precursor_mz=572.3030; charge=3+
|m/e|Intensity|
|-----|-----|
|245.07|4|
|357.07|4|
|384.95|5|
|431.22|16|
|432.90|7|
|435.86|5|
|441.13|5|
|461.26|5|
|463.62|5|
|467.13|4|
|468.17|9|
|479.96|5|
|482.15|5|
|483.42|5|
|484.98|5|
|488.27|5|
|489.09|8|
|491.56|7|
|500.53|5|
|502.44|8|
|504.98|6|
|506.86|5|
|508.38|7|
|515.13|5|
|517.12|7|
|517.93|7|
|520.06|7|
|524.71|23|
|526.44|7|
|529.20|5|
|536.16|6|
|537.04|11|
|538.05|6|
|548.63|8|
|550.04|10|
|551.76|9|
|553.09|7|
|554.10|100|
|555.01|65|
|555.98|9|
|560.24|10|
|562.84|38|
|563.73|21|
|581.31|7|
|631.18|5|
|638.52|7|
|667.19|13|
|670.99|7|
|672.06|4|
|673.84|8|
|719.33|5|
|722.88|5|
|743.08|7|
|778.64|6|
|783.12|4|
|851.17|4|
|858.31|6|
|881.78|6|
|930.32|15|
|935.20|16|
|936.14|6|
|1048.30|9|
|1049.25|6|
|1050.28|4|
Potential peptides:
* M(+15.99)FQNVLDALLPNAPR, 90%
Mods: oxidation on M1 | Monoisotopic mass: 1713.8872 Da | Share of listed intensity explained: 32% | Backbone bonds with an ion: 4 of 14 | Source protein: PRISE-like Rossmann-fold domain-containing protein (KP509_18G035600, A0A8T2SPF8) | Observed mass: 1713.887 Da
Fragment ions:
mz,ion
554.10,y5
667.19,y6
537.04,b4
935.20,b8
468.17,b8++
1048.30,b9
524.71,b9++
536.16,y5-H2O
520.06,b4-NH3
936.14,b8 13C
1049.25,b9 13C

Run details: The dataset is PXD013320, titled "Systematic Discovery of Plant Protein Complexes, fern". The biological source of the sample is Ceratopteris richardii. The proteins underwent trypsin digestion. Recorded on Orbitrap Fusion. Fragments were measured at unit resolution, so match them within 0.5 m/z.